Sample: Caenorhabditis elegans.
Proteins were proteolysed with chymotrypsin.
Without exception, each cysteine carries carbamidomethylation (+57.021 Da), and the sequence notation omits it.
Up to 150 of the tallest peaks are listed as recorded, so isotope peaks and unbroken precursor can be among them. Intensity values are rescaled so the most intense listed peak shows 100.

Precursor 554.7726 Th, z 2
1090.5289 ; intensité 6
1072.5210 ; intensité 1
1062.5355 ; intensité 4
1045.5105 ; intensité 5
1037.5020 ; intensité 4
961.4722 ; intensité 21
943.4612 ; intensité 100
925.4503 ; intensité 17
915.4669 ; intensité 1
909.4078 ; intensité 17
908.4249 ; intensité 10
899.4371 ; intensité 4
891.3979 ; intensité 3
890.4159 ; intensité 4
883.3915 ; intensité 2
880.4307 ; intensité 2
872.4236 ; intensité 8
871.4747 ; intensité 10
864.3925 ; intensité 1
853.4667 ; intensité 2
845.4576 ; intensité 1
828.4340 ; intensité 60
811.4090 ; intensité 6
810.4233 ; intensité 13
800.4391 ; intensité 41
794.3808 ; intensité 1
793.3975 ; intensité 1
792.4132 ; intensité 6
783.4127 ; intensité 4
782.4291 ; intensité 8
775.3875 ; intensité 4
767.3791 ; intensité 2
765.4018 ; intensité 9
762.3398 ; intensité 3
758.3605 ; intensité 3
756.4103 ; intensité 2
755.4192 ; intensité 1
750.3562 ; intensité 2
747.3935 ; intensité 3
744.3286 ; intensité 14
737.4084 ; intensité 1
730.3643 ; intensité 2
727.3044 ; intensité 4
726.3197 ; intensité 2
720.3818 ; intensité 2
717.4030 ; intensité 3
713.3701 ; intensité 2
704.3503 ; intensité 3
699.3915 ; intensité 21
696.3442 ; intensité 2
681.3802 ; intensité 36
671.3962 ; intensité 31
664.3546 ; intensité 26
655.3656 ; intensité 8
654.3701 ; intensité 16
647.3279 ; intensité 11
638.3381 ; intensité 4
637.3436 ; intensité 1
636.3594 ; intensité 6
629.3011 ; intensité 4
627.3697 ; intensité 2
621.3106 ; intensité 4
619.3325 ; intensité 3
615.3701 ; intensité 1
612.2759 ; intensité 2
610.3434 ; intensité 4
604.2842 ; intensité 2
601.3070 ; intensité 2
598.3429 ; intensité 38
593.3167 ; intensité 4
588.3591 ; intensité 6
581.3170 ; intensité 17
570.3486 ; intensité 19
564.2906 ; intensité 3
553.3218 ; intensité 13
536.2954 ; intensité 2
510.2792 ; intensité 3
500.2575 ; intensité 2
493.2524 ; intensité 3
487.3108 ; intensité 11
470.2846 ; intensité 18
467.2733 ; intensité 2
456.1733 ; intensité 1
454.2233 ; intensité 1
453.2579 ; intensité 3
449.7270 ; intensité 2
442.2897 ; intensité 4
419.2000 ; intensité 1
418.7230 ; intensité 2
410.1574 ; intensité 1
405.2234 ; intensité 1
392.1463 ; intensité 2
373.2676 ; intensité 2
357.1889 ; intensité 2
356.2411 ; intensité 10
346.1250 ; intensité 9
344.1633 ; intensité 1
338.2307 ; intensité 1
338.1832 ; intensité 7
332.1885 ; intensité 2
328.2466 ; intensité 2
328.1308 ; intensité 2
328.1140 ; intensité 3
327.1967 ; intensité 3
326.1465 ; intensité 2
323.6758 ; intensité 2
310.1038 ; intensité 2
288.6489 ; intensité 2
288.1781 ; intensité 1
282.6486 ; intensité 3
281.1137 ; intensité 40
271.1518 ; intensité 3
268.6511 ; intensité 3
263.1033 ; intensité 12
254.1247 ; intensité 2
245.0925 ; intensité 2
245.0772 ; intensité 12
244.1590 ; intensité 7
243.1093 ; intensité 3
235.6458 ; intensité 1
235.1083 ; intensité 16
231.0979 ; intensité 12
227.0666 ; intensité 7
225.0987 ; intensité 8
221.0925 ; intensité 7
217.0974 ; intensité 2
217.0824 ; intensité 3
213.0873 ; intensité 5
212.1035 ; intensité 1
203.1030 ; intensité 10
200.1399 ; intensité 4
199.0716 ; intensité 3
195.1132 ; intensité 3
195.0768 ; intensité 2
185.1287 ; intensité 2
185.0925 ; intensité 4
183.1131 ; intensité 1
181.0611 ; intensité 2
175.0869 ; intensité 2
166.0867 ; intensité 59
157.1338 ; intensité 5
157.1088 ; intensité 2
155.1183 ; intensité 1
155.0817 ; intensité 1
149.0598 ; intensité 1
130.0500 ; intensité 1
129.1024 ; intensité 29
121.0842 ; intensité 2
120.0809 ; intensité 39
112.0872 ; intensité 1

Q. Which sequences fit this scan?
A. AKRNQTEDF
Estimated confidence: 99%

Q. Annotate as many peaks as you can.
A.
112.0872  Imm-R-NH3
120.0809  Imm-F
121.0842  Imm-F M+1
166.0867  y1
183.1131  b2-NH3
200.1399  b2
203.1030  int(TE-CO)
213.0873  int(TE-H2O)
217.0824  int(ED-CO)
227.0666  int(ED-H2O)
231.0979  int(TE)
235.6458  b4 2+
243.1093  int(NQ)
245.0772  int(ED)
263.1033  y2-H2O
271.1518  int(RN)
281.1137  y2
328.1140  int(TED-H2O)
328.2466  a3
338.2307  b3-H2O
346.1250  int(TED)
356.2411  b3
392.1463  y3-H2O
410.1574  y3
442.2897  a4
453.2579  b4-NH3
470.2846  b4
500.2575  int(RNQT)
570.3486  a5
581.3170  b5-NH3
598.3429  b5
671.3962  a6
681.3802  b6-H2O
699.3915  b6
800.4391  a7
810.4233  b7-H2O
811.4090  b7-NH3
828.4340  b7
891.3979  y7-H2O
909.4078  y7
915.4669  a8
925.4503  b8-H2O
943.4612  b8
1037.5020  y8

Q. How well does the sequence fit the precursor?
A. By calculation the m/z is 554.7727, which means an error of -0.2 ppm.

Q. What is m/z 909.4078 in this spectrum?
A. The signal at m/z 909.4078 is annotated y7: the last 7 residues (RNQTEDF), charge 1+.